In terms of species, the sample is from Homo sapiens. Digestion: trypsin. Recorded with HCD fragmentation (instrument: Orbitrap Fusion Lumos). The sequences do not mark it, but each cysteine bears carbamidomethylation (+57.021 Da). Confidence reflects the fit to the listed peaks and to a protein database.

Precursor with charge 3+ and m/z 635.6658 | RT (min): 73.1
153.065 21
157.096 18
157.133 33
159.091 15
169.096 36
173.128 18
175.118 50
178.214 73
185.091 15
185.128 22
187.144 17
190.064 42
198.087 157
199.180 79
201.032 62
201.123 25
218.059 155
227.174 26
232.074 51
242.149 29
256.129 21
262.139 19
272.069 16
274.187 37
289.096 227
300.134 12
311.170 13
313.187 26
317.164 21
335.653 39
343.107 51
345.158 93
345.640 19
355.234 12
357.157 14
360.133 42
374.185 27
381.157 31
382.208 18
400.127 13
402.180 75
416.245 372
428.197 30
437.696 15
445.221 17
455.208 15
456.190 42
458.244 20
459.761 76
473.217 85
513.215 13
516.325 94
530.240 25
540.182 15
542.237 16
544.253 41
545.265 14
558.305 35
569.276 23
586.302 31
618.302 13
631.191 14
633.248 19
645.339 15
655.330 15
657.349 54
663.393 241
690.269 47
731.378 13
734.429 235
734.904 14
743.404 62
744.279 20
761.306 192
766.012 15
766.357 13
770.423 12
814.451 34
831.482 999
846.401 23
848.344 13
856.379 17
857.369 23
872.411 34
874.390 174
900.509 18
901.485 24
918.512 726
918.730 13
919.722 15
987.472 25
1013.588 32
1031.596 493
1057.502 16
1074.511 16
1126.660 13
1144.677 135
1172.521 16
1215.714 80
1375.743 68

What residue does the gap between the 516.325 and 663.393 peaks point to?
The difference is 147.068, which corresponds to phenylalanine (F), residue mass 147.068.

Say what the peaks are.
175.12 y1, 274.19 y2, 516.33 y3, 663.39 y4, 734.43 y5, 831.48 y6, 416.25 y6 2+, 918.51 y7, 459.76 y7 2+, 1031.60 y8, 1144.68 y9, 1215.71 y10, 1375.74 y11, 218.06 b2, 289.10 b3, 402.18 b4, 530.24 b5, 690.27 b6, 761.31 b7, 874.39 b8, 987.47 b9, 1074.51 b10, 814.45 y6-NH3, 900.51 y7-H2O, 901.49 y7-NH3, 1013.59 y8-H2O, 743.40 y12-H2O 2+, 513.22 b5-NH3, 744.28 b7-NH3, 856.38 b8-H2O, 857.37 b8-NH3, 190.06 a2, 374.19 a4, 157.10 SP-CO internal, 157.13 AL-CO internal, 169.10 PA internal, 173.13 LS-CO internal, 185.09 SP internal, 185.13 AL internal, 199.18 IL-CO internal, 201.12 LS internal, 227.17 IL internal, 232.07 CA internal, 242.15 LQ internal, 256.13 SPA internal, 313.19 ALQ internal, 345.16 CAL internal, 360.13 QCA internal, 458.24 CAIL internal, 473.22 CALQ internal, 558.31 PAFK(gg) internal

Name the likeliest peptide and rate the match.
GCALQCAILSPAFK(gg)VR
Conf.: 99%

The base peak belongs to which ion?
Identity of m/z 831.482: y6 - the last 6 residues (PAFKVR), charge 1+.

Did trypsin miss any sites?
Missed sites: 0.